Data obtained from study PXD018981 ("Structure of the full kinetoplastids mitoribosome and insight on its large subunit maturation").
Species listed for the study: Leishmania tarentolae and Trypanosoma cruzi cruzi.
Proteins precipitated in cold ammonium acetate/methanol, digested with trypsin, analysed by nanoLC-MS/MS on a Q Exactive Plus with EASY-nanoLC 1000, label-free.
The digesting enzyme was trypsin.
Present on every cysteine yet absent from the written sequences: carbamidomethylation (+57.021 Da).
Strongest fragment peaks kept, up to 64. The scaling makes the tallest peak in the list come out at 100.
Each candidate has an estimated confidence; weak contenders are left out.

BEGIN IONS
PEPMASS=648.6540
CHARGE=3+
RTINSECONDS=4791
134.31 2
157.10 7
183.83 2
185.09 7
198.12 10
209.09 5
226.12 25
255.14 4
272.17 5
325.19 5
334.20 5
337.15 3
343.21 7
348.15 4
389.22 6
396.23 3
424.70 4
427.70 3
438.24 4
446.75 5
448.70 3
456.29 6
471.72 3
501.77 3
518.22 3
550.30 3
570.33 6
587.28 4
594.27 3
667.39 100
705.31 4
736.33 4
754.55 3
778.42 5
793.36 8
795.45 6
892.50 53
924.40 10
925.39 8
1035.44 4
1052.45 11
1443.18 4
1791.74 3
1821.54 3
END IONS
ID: SPYKEMGMQPQPNLAPR
Conf.: confident, 99%
Also possible: -
Modified residues: none
Monoisotopic mass: 1942.9393 Da
Error: +0.4 ppm
Bond coverage: 12 of 16
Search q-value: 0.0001
Precursor neutral mass: 1942.940 Da
Residues whose order the peaks leave open: S1-P2, K4-M6, P16-R17
Ions assigned: 667.39 [y6] | 892.50 [y8] | 226.12 [internal QP] | 1052.45 [b9] | 924.40 [b8] | 198.12 [internal QP-CO] | 793.36 [b7] | 157.10 [a2] | 343.21 [y3] | 185.09 [b2] | 795.45 [y7] | 570.33 [y5] | 456.29 [y4] | 389.22 [internal PYK] | 334.20 [y6++] | 446.75 [y8++] | 272.17 [y2] | 778.42 [y7-NH3] | 325.19 [internal PNL] | 736.33 [b6] | 438.24 [y8-NH3++] | 1035.44 [b9-NH3] | 255.14 [y2-NH3] | 348.15 [b3] | 587.28 [b5-H2O] | 550.30 [internal PQPNL] | 518.22 [b9-NH3++]